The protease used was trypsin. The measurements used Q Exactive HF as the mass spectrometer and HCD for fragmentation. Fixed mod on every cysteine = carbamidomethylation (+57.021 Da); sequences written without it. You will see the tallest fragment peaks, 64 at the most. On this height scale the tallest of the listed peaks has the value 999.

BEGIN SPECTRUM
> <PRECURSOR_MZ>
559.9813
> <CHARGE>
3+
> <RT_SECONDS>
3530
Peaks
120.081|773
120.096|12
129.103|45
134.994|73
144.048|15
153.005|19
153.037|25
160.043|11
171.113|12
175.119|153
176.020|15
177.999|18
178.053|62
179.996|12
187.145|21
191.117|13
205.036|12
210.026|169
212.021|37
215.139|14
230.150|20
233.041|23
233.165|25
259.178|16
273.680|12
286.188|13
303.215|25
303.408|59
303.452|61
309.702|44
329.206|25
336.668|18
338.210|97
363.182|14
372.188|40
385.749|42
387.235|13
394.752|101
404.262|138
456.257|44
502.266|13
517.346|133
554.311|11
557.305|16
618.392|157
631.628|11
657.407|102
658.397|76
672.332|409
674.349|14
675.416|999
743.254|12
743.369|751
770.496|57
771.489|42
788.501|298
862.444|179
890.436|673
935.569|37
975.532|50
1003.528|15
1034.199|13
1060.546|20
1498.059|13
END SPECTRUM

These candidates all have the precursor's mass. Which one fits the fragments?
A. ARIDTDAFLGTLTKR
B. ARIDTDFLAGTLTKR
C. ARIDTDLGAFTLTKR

A

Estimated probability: 99%
Fragment assignments: 175.12 = y1, 303.22 = y2, 404.26 = y3, 517.35 = y4, 259.18 = y4++, 618.39 = y5, 309.70 = y5++, 675.42 = y6, 338.21 = y6++, 788.50 = y7, 394.75 = y7++, 935.57 = y8, 456.26 = b4, 557.31 = b5, 672.33 = b6, 336.67 = b6++, 743.37 = b7, 372.19 = b7++, 890.44 = b8, 1003.53 = b9, 502.27 = b9++, 1060.55 = b10, 286.19 = y2-NH3, 387.24 = y3-NH3, 657.41 = y6-H2O, 658.40 = y6-NH3, 329.21 = y6-H2O++, 770.50 = y7-H2O, 385.75 = y7-H2O++, 363.18 = b7-H2O++, 862.44 = a8, 975.53 = a9, 554.31 = precursor-NH3+++, 171.11 = int. LG, 187.15 = int. TL-CO, 215.14 = int. TL, 230.15 = int. TK, 120.08 = imm. F